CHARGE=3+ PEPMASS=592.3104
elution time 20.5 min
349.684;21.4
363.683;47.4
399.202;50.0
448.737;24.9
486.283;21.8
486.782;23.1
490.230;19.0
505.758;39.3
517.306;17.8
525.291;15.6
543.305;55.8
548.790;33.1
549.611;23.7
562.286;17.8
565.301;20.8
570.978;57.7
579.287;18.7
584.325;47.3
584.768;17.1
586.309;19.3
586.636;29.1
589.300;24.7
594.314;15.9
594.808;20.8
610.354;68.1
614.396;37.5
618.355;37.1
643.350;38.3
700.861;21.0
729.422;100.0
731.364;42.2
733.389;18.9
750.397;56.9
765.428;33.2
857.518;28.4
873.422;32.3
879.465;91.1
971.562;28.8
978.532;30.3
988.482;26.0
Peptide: M(ox)KVDVHAVNFTVDRK (confidence 99%)
Share of listed intensity explained: 49% | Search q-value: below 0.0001 | Protein match: Sigma 54 modulation protein/ribosomal protein S30EA (yvyD, A0A1G5KGU1) | Residues: 1-15 | Neutral mass: 1773.909 Da | Residues the ladder does not order: M1-K2, V12-K15
Ions assigned: 517.306 y4, 618.355 y5 +T, 765.428 y6 +F, 879.465 y7 +N, 978.532 y8 +V, 525.291 y9 2+ +A, 643.350 y11 2+ +VH, 700.861 y12 2+ +D, 750.397 y13 2+ +V, 490.230 b4, 589.300 b5 +V, 363.683 b6 2+ +H, 399.202 b7 2+ +A, 448.737 b8 2+ +V, 505.758 b9 2+ +N, 579.287 b10 2+ +F, 570.978 precursor-CH4SO 3+, 586.309 precursor-H2O 3+, 586.636 precursor-NH3 3+

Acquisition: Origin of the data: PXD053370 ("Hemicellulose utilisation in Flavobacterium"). The sample originates from Flavobacterium sp. F52. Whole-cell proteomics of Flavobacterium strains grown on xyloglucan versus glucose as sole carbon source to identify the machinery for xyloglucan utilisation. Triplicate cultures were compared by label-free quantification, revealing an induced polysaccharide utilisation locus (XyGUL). Sample conditions: material: whole cells; medium: minimal A medium with glucose. Cleaved with trypsin. The instrument in this experiment was Orbitrap Fusion.